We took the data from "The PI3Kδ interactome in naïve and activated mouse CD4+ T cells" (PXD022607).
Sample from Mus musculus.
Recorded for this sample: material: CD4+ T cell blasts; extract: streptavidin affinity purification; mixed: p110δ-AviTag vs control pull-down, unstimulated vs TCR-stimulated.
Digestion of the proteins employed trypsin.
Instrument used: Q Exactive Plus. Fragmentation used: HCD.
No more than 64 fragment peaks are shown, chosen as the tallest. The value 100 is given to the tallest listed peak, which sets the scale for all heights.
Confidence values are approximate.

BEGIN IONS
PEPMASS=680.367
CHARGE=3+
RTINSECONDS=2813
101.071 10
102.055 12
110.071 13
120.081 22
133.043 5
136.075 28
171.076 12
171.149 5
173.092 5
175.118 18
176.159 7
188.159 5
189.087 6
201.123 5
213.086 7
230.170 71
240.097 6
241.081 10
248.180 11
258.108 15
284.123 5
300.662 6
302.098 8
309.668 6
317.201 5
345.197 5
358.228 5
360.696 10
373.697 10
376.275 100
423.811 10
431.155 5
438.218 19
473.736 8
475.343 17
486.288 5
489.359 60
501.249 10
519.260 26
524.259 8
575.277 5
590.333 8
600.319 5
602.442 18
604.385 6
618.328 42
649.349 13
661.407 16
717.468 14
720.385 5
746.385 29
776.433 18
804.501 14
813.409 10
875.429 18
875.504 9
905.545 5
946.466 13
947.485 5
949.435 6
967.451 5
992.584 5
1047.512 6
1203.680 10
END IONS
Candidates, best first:
  (+229.16)-DSSVQEATSTSDILK(+229.16), probability 0.99
Modified residues: a TMT 6/10/11-plex tag on the N-terminus and a TMT 6/10/11-plex tag on K15 | Elemental formula: C80[13C]8H149N19[15N]2O33 | Theoretical neutral mass: 2038.0836 Da | Intensity explained: 59% | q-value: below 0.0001 | Protein's organism: Mus musculus | Neutral mass: 2038.079 Da | Order not shown by the fragments: none
Annotation: y1 (376.275); y2 (489.359); y3 (602.442); y4 (717.468); y5 (804.501); y6 (905.545); y7 (992.584); b1 (345.197); b3 (519.260); b4 (618.328); b5 (746.385); b6 (875.429); b7 (946.466); b8 (1047.512); b3-18 (501.249); b4-18 (600.319); a1 (317.201); a4 (590.333); internal TS-18 (171.076); internal AT (173.092); internal TS (189.087); internal QE-18 (240.097); internal QE (258.108); Q immonium (101.071); E immonium (102.055); whole tag (230.170)